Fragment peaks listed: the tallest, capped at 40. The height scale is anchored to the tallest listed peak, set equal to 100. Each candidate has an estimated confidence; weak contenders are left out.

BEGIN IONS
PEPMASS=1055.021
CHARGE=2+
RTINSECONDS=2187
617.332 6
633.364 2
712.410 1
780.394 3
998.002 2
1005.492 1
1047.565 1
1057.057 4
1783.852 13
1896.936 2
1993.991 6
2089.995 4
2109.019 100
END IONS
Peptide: DPLPPIDHSEIDYPPFEK
Estimated confidence: 90%
Mods: none; Molecular formula: C98H141N21O31; Theoretical neutral mass: 2108.0102 Da; Intensity explained: 91%; Protein match: ATP-dependent RNA helicase DDX42 (Ddx42, Q810A7); Species: Mus musculus; Neutral mass: 2108.027 Da; Peptide ends: one end was not made by the enzyme; Order not fixed by the main ion series: P4-I6, D7-D12, P14-K18
Fragment assignments:
617.332	y5
780.394	y6
1783.852	y15
1896.936	y16
1993.991	y17
633.364	b6
2109.019	parent

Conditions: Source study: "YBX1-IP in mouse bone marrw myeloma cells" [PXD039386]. The sample originates from Mus musculus. Sample conditions: material: bone marrow myeloma cells; treatment: immunoprecipitation with anti-YBX1 antibody; extract: YBX1 immunoprecipitate, in-gel trypsin digest. Protein digestion was performed with trypsin. Run on Q Exactive HF, fragmented with CID.